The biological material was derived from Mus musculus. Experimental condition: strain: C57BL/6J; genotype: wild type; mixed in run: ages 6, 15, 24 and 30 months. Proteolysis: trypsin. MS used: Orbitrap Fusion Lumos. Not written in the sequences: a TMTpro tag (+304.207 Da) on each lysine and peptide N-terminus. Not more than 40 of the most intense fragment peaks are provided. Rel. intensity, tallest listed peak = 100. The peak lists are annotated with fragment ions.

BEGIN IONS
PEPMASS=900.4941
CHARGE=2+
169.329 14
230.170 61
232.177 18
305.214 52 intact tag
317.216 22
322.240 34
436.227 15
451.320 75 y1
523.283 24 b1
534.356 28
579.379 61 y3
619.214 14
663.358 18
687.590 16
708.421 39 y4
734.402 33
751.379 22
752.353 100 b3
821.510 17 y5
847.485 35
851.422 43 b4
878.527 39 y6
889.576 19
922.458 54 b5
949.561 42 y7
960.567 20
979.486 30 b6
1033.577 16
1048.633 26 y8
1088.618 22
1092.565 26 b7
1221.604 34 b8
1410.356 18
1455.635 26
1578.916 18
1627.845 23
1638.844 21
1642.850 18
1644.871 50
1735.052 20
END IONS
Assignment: W(diox)NDVAGLEGAK
Estimated confidence: 90%
PTMs: dioxidation on W1
Mass error: +1.4 ppm
Share of listed intensity explained: 52%
Bond coverage: 8 of 10
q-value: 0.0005
Measured neutral mass: 1798.974 Da
Order not fixed by the main ion series: N2-D3, G9-A10